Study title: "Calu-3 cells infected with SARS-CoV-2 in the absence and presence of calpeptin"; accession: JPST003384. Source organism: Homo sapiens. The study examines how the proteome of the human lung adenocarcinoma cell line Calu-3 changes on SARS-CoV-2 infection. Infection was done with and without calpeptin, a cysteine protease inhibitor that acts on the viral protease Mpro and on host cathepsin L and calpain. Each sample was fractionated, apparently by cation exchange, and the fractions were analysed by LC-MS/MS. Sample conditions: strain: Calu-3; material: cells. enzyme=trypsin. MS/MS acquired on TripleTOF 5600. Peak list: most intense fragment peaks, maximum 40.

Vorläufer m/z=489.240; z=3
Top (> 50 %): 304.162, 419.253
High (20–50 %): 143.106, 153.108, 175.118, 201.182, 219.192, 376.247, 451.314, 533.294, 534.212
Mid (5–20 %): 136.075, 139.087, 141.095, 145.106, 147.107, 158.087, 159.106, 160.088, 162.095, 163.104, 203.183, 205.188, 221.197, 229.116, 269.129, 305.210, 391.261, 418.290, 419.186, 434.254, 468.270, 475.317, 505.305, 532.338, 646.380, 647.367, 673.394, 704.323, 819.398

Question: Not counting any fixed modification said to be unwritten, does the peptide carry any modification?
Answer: Yes, this peptide has an iTRAQ 8-plex tag on the N-terminus.

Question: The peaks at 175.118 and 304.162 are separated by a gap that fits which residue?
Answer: Here the gap is 129.044, a match for glutamate (E) with its residue mass of 129.043.

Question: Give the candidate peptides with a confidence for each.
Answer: [iTRAQ8plex]-NLDDGIDDER (secure, 99%)

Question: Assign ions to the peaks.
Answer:
175.118	y1
304.162	y2
305.210	tag ion
391.261	a1
419.186	y3
419.253	b1
532.338	b2
534.212	y4
647.367	b3
704.323	y6